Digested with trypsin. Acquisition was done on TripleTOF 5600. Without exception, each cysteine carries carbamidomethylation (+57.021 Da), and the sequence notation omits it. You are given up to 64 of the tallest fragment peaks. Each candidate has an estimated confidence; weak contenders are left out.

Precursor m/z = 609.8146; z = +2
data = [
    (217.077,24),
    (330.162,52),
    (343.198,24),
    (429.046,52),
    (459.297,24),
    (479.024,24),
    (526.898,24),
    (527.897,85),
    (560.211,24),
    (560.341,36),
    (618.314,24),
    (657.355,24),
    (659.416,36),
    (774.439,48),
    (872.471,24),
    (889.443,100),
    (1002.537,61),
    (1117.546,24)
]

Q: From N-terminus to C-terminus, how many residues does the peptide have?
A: 11 amino acid residues.

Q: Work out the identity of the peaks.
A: 459.297 -> y4, 560.341 -> y5 +T, 659.416 -> y6 +V, 774.439 -> y7 +D, 1002.537 -> y9 +ID, 330.162 -> b3 +TDI, 560.211 -> b5 +DD, 343.198 -> int TQL

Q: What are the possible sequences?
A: TDIDDVTQLAK
Confidence: secure
Other possibilities: none

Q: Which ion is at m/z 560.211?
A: m/z 560.211 corresponds to b5, i.e. the first 5 residues (TDIDD), charge 1+.